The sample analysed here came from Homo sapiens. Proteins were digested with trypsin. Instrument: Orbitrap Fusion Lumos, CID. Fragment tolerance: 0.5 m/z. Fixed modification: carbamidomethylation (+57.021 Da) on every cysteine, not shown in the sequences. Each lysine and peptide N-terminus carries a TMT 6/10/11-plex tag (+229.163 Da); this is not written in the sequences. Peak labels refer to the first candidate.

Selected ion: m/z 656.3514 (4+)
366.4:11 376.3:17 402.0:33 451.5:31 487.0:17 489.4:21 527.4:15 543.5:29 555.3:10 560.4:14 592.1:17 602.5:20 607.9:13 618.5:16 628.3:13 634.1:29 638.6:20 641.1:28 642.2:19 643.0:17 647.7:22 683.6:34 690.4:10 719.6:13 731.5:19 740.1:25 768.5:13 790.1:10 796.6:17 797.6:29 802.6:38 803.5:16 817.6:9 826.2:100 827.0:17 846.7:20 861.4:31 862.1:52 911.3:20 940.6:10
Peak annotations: 826.2 -> y16^2 | 802.6 -> b6 | 402.0 -> b6^2 | 861.4 -> y17^2 | 451.5 -> b7^2 | 634.1 -> b12-H2O^2 | 797.6 -> y15^2 | 911.3 -> y18^2 | 731.5 -> b5 | 618.5 -> b4 | 803.5 -> b6 M+1 | 607.9 -> y18^3 | 719.6 -> y13^2
Putative IDs:
* FGLALAVAGGVVNSALYNVDAGHR plus a sodium ion in place of a proton (+21.982 Da), site not determined, 0.40